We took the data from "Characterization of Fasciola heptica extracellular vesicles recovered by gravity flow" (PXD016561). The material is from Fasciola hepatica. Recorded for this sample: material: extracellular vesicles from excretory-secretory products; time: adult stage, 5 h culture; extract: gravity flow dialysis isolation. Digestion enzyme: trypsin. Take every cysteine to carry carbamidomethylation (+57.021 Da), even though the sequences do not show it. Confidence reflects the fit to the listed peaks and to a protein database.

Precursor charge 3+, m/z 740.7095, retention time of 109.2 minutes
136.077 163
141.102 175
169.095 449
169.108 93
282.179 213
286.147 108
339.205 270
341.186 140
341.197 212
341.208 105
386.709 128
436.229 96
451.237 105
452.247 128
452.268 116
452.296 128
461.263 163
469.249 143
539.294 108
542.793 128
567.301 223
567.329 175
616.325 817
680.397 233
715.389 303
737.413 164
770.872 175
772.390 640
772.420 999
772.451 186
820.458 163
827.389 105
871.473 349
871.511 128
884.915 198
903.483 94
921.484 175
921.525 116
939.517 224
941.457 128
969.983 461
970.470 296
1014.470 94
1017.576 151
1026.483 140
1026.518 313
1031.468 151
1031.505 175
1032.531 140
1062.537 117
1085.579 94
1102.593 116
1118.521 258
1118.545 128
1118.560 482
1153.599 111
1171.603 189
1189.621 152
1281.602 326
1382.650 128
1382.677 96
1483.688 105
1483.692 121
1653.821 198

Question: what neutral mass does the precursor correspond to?
Evaluating 3 × (m/z − 1.00728) gives 2219.107 Da.

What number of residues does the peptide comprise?
Its length is 21 residues.

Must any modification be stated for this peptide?
No, there is none to report.

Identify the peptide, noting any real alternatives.
1. PAIGIDLGTTYSCVGVFQHGK (confidence 99%)

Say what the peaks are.
- 136.077: immonium Y
- 141.102: a2+
- 169.095: b2+
- 282.179: b3+
- 339.205: b4+
- 341.197: y3+
- 386.709: y7++
- 452.296: b5+
- 469.249: y4+
- 616.325: y5+
- 680.397: b7+
- 715.389: y6+
- 737.413: b8+
- 770.872: y14++
- 772.420: y7+
- 820.458: b9-H2O+
- 871.473: y8+
- 884.915: y16++
- 939.517: b10+
- 941.457: y17++
- 969.983: y18++
- 1014.470: y9-NH3+
- 1026.518: y19++
- 1031.505: y9+
- 1102.593: b11+
- 1118.545: y10+
- 1171.603: b12-H2O+
- 1189.621: b12+
- 1281.602: y11+
- 1382.650: y12+
- 1483.692: y13+
- 1653.821: y15+

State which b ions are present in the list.
b2, b3, b4, b5, b7, b8, b10, b11 and b12.